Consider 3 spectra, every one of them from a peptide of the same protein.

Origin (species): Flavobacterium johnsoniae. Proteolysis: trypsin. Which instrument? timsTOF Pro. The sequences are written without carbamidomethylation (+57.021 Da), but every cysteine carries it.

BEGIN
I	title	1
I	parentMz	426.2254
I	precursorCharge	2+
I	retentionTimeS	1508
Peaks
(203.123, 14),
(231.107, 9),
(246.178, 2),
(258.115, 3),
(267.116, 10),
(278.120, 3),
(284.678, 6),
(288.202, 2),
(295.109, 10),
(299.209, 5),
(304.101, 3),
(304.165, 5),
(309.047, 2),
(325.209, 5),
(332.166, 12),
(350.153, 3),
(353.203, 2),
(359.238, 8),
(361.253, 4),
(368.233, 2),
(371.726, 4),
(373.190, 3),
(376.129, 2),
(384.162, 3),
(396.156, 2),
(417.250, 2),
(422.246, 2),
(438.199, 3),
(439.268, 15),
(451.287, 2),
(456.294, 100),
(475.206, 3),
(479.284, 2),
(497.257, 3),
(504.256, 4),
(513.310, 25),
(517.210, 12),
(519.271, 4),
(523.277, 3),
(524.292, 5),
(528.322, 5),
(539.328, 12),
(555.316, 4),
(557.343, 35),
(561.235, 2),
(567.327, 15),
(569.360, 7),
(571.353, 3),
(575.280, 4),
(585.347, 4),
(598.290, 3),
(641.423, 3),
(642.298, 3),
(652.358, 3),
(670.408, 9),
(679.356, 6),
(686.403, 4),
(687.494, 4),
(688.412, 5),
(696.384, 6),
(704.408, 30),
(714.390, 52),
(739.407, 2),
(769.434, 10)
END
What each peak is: {"a2": 267.116, "y2": 288.202, "b2": 295.109, "y3": 359.238, "b3": 396.156, "y4-17": 439.268, "y4": 456.294, "b4-18": 475.206, "y5-18": 539.328, "y5": 557.343, "y6-18": 686.403, "y6": 704.408}
Best match: M[Oxidation]FTPALR 0.99

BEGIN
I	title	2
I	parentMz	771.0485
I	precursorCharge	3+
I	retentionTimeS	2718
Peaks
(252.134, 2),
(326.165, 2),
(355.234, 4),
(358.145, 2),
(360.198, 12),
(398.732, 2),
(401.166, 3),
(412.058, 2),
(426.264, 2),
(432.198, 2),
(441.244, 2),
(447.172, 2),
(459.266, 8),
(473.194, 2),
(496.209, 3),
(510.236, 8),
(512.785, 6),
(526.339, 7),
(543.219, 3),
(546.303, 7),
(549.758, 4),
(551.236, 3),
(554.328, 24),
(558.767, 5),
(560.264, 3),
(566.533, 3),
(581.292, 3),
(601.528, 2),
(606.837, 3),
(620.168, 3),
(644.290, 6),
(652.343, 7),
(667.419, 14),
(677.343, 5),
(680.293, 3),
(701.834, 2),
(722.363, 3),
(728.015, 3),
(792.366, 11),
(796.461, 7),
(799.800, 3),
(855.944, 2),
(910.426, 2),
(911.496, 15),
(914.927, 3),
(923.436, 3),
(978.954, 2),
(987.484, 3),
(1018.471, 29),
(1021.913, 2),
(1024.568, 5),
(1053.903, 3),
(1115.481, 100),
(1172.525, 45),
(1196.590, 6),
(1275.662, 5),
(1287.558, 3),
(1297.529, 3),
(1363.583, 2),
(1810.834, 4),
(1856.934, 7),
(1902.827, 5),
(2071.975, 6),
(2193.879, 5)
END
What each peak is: {"internal GPP": 252.134, "b3": 355.234, "y3": 360.198, "internal DLDG": 401.166, "y4": 459.266, "a6": 526.339, "y5": 546.303, "y10-17^2": 549.758, "b6": 554.328, "y12^2": 644.290, "b7": 667.419, "y6": 677.343, "y7": 792.366, "b8": 796.461, "b9": 911.496, "y17^2": 914.927, "y19^2": 978.954, "y9": 1018.471, "b10": 1024.568, "y11": 1172.525, "b13-18": 1275.662, "y12": 1287.558, "y17-18": 1810.834}
Best match: IQIGAAIEDLDGPPEDMSVQGR 0.99

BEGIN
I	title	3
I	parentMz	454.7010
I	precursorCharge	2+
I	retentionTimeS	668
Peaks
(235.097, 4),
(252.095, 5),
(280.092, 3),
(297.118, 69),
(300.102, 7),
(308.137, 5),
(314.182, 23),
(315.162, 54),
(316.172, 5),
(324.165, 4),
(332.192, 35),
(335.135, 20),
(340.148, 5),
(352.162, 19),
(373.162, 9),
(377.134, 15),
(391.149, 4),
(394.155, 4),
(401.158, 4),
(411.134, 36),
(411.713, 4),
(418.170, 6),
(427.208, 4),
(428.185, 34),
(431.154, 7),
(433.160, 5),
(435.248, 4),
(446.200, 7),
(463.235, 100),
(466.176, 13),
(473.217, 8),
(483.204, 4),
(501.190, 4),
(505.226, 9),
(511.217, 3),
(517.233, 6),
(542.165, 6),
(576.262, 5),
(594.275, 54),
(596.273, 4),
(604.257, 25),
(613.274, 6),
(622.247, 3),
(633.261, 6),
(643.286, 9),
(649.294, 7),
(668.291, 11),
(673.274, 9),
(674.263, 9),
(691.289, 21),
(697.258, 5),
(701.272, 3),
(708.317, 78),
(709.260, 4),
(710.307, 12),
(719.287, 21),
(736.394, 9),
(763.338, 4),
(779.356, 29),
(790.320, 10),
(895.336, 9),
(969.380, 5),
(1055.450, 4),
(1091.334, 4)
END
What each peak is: {"b3-18": 297.118, "y3-18": 314.182, "y3": 332.192, "internal NMM": 377.134, "internal MMQ": 391.149, "y4": 463.235, "y5": 594.275, "y6-17": 691.289, "y6": 708.317, "y7": 779.356}
Best match: EANMMQGK 0.99

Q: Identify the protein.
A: Cell shape-determining protein MreB (mreB, A0A1B2TXW2).

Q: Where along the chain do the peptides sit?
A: EANMMQGK (51-58), MFTPALR (98-104), IQIGAAIEDLDGPPEDMSVQGR (215-236).

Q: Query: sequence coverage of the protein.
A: 37 of 342 residues covered (11%).